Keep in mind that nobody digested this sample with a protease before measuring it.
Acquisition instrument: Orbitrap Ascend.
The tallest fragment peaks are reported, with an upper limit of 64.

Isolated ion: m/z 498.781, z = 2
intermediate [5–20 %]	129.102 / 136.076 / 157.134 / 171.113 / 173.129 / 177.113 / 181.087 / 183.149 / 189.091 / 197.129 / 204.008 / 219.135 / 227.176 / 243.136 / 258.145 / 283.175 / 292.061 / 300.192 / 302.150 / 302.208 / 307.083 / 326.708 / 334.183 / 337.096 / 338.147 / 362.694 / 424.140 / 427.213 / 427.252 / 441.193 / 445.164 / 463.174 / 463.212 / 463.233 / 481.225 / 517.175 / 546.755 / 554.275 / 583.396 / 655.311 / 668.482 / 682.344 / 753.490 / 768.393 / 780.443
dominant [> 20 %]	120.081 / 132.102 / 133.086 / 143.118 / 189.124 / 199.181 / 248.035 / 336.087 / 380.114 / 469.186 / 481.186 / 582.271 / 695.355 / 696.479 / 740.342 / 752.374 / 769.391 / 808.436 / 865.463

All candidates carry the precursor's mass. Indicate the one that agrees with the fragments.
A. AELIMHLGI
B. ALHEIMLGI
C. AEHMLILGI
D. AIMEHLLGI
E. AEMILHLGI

Selected: C, AEHMLILGI.

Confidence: 99%
Peak labels: {"y1": 132.102, "y2-H2O": 171.113, "y2": 189.124, "y3": 302.208, "b3": 338.147, "a4": 441.193, "b4": 469.186, "a5": 554.275, "b5": 582.271, "b6": 695.355, "a7": 780.443, "b7": 808.436, "b8": 865.463}